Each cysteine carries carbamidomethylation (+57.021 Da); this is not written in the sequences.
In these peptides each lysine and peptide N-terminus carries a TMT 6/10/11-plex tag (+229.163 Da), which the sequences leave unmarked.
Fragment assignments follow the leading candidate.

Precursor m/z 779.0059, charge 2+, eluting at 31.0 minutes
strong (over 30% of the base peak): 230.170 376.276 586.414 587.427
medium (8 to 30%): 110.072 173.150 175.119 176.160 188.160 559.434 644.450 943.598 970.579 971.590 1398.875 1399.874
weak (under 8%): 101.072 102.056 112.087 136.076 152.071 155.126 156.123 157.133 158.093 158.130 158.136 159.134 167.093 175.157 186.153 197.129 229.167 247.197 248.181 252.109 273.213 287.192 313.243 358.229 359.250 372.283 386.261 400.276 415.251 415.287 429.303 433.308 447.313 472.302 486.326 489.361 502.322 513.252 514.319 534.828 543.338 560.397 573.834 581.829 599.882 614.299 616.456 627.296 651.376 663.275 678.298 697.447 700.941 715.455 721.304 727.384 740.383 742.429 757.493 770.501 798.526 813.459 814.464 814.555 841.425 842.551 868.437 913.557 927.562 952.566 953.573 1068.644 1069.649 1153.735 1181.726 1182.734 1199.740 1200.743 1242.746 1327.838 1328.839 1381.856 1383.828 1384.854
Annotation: intact tag at 230.17, b1 at 587.43, y3 at 586.41, y1 at 376.28, b5 at 971.59, y7 at 970.58, a1 at 559.43, a5 at 943.60, b2 at 644.45, y6 at 913.56, b4 at 842.55, y4 at 715.46, immonium E at 102.06, a7 at 1153.74, a4 at 814.56, b7+i at 1182.73, b7 at 1181.73, y2 at 489.36, b6^2 at 534.83, y4-H2O at 697.45, b6+i at 1069.65, y7-H2O+i at 953.57, y4^2 at 358.23, y7-H2O at 952.57, b6 at 1068.64, a2 at 616.46, y1-NH3 at 359.25
Candidate peptides: {"KGPTEPLK": "99%"}
PTMs: only the fixed ones; Mass error: +4.3 ppm; Share of listed intensity explained: 58%; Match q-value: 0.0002; Protein: Pyridoxal phosphate homeostasis protein (Plpbp, Q9Z2Y8); Taxon: Mus musculus

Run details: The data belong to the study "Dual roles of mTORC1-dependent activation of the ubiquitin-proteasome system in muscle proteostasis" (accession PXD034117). Derived from Mus musculus. Experimental condition: material: skeletal muscle. Enzyme used for proteolysis: trypsin. The spectra were recorded on Q Exactive HF.